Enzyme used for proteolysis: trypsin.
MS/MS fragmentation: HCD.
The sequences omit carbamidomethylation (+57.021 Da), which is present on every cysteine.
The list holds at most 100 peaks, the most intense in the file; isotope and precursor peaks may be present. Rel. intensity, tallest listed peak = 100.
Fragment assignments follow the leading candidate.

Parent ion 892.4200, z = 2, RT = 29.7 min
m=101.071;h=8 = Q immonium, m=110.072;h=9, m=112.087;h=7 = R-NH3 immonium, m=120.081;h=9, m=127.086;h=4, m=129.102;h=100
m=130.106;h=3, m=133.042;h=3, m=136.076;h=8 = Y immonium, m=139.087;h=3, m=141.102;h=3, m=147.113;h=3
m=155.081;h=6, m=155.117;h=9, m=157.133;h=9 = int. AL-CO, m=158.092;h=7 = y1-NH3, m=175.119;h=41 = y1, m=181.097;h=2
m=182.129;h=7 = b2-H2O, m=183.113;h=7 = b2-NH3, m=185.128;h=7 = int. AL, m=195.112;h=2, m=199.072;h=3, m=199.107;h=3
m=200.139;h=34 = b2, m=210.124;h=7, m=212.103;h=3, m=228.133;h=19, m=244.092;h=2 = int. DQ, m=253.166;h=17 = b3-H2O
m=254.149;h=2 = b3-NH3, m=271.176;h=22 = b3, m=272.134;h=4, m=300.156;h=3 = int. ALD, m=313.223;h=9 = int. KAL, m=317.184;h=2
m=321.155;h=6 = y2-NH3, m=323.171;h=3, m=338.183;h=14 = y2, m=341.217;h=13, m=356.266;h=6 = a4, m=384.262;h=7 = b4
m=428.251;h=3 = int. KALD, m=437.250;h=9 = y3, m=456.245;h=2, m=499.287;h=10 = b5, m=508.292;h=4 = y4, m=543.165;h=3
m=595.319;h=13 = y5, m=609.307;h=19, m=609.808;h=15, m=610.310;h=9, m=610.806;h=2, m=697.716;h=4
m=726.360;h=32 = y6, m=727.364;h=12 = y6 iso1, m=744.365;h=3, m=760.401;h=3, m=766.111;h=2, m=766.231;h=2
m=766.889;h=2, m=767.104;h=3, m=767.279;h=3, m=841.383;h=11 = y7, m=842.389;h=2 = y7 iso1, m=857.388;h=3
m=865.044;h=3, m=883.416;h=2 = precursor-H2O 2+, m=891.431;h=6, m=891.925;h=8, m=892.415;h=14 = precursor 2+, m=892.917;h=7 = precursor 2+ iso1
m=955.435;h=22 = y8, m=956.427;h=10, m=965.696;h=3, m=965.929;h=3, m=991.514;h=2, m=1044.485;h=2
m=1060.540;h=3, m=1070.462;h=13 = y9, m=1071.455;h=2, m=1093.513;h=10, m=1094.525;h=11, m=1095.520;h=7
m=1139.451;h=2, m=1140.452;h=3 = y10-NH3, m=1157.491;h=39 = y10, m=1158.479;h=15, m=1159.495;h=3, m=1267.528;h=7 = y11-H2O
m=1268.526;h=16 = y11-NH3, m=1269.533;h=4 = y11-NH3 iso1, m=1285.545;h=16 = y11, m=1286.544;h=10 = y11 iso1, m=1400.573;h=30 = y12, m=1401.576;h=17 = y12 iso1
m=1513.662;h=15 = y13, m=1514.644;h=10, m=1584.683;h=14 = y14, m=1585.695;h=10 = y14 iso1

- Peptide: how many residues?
  16 residues in total.

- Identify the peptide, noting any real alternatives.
  AKALDQSDNDMSAVYR
Certainty: 99%

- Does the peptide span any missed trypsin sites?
  1 in total, after K2.